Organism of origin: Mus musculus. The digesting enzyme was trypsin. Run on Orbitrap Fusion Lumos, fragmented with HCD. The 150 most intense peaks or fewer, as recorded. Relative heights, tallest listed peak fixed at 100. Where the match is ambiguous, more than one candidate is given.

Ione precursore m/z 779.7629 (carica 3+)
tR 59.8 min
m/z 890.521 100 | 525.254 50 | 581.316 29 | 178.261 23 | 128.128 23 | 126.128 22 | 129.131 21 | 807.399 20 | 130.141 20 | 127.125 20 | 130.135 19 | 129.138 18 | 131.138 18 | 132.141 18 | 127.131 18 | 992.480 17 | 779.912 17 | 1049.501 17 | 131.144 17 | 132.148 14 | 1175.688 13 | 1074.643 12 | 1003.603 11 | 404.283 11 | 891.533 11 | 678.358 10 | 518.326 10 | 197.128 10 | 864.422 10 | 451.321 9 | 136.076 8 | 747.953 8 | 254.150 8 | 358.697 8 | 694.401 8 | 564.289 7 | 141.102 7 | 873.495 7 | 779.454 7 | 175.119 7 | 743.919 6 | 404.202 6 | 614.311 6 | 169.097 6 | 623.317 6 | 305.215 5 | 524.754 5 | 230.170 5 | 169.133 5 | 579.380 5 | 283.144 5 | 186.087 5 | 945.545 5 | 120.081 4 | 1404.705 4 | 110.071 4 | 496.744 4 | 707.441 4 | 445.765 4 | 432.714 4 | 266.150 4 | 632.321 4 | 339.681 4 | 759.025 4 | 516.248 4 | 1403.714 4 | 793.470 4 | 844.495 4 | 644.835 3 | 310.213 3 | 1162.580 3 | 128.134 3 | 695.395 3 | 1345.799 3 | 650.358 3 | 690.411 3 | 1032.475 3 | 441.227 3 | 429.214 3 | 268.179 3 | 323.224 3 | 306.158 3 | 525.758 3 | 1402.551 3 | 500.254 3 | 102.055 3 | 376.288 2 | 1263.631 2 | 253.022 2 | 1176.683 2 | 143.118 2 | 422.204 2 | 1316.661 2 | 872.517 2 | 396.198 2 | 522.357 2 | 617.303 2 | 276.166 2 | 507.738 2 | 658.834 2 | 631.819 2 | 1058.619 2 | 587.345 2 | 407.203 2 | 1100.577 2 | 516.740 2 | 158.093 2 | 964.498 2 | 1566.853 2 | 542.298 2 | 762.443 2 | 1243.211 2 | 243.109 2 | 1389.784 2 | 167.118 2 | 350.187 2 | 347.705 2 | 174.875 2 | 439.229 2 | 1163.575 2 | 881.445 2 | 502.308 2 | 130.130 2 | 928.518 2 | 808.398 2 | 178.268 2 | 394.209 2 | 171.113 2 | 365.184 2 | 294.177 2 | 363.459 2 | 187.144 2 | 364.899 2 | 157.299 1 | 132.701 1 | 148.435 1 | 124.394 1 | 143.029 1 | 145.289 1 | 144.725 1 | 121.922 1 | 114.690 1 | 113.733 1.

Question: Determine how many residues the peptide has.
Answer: Residue count: 19.

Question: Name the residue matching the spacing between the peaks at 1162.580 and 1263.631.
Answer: Between the peaks lies a gap of 101.051, matching threonine (T), for which the residue mass is 101.048.

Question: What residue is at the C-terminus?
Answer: Arginine [R].

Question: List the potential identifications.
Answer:
1. (tmtpro)-VNC(cam)EGQGLTALPVIPAHTR 99%

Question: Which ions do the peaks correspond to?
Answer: 102.055 is immonium E | 110.071 is immonium H | 126.128 is tag reporter | 127.125 is tag reporter | 127.131 is tag reporter | 128.128 is tag reporter | 128.134 is tag reporter | 129.131 is tag reporter | 129.138 is tag reporter | 130.130 is tag reporter | 130.135 is tag reporter | 130.141 is tag reporter | 131.138 is tag reporter | 131.144 is tag reporter | 132.141 is tag reporter | 132.148 is tag reporter | 141.102 is internal PA-CO | 143.118 is internal GL-CO | 158.093 is y1-NH3 | 169.097 is internal PA | 169.133 is internal PV-CO | 171.113 is internal GL | 175.119 is y1 | 186.087 is internal GQ | 197.128 is internal PV | 243.109 is internal GQG | 276.166 is y2 | 305.215 is cleaved tag | 306.158 is internal PAH | 310.213 is internal LPV | 347.705 is y6²⁺ | 376.288 is a1 | 396.198 is y3-NH3 | 404.283 is b1 | 407.203 is internal PAHT | 445.765 is y8²⁺ | 502.308 is y9²⁺ | 518.326 is b2 | 564.289 is y5-NH3 | 581.316 is y5 | 650.358 is a3 | 678.358 is b3 | 694.401 is y6 | 793.470 is y7 | 807.399 is b4 | 808.398 is b4 iso1 | 864.422 is b5 | 872.517 is y8-H2O | 873.495 is y8-NH3 | 890.521 is y8 | 992.480 is b6 | 1003.603 is y9 | 1032.475 is b7-NH3 | 1049.501 is b7 | 1074.643 is y10 | 1162.580 is b8 | 1163.575 is b8 iso1 | 1175.688 is y11 | 1176.683 is y11 iso1 | 1263.631 is b9 | 1316.661 is b10-H2O | 1345.799 is y13

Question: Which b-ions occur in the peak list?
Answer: b1, b2, b3, b4, b5, b6, b7, b8 and b9.

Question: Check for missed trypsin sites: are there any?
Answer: Zero missed sites.

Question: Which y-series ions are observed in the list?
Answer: y1, y2, y5, y6, y7, y8, y9, y10, y11 and y13.